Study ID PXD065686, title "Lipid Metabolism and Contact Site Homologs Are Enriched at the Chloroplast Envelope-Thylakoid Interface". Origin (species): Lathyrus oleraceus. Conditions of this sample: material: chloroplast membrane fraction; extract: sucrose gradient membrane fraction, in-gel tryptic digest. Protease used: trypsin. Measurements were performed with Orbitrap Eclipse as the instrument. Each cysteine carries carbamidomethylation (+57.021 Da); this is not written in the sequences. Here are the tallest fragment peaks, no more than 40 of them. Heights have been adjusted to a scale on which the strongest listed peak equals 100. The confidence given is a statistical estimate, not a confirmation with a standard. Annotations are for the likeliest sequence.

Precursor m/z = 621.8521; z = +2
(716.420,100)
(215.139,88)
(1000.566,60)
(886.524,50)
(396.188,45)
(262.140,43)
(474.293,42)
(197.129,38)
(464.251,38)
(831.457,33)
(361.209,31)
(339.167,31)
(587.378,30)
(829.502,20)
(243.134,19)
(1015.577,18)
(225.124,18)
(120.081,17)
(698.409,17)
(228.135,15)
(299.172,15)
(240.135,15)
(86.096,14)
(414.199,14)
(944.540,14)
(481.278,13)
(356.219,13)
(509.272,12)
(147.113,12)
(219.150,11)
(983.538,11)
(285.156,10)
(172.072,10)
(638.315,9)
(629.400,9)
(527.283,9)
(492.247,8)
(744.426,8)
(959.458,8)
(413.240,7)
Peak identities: 147.11 -> y1, 262.14 -> y2, 361.21 -> y3, 474.29 -> y4, 587.38 -> y5, 716.42 -> y6, 829.50 -> y7, 886.52 -> y8, 1000.57 -> y9, 243.13 -> b2, 414.20 -> b4, 527.28 -> b5, 698.41 -> y6-H2O, 983.54 -> y9-NH3, 225.12 -> b2-H2O, 339.17 -> b3-H2O, 396.19 -> b4-H2O, 509.27 -> b5-H2O, 638.32 -> b6-H2O, 215.14 -> a2, 172.07 -> internal NG, 228.14 -> internal LN, 285.16 -> internal LNG, 356.22 -> internal IEI, 413.24 -> internal GIEI, 86.10 -> imm. L/I
Ranking: {"ELNGIEILVDK": "99%"}
Modified residues: none; Error: +2.4 ppm; Share of listed intensity explained: 75%; Bonds covered: 9 of 10; Residues the ladder does not order: E1-L2